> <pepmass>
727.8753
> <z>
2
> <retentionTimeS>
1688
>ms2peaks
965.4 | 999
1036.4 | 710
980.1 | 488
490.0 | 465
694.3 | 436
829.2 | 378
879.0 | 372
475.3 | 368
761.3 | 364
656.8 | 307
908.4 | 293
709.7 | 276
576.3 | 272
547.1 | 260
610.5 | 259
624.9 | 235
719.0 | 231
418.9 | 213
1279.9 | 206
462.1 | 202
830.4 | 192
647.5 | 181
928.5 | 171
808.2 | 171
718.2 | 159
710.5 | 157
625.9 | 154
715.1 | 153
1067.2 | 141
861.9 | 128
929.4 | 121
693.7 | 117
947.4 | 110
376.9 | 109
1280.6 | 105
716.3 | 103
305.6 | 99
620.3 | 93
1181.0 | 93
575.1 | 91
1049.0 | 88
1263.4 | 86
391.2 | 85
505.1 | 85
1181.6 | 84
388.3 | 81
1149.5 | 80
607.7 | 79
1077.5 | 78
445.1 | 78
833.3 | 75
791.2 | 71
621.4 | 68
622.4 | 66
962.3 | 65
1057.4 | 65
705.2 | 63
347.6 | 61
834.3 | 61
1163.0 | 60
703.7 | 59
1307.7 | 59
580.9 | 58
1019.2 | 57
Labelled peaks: 388.3 [y3 +NVR], 475.3 [y4 +S], 576.3 [y5 +T], 761.3 [y7 +NA], 908.4 [y8 +F], 965.4 [y9 +G], 1036.4 [y10 +A], 1149.5 [y11 +I], 575.1 [y11++], 656.8 [y12++ +Y], 418.9 [b4], 490.0 [b5 +A], 547.1 [b6 +G], 694.3 [b7 +F], 808.2 [b8 +N], 980.1 [b10 +AT], 1181.6 [b12 +SN], 1280.6 [b13 +V], 947.4 [y9-H2O], 791.2 [b8-NH3], 962.3 [b10-H2O], 1263.4 [b13-NH3], 391.2 [a4], 462.1 [a5], 719.0 [precursor-H2O++]
Call: AAYIAGFNATSNVR
Conf.: confident
Modified residues: none
Calculated monoisotopic mass: 1453.7314 Da
Share of listed intensity explained: 57%

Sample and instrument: The sample was sourced from Trichococcus patagoniensis. Sample conditions: strain: DSM 18806T; material: cells; treatment: growth at 30 °C; extract: French press lysate, in-gel tryptic digest; fraction: gel slice b. The peptides result from digestion with trypsin. Acquisition details: instrument LTQ Orbitrap, fragmentation CID. Fragment tolerance: 0.5 m/z.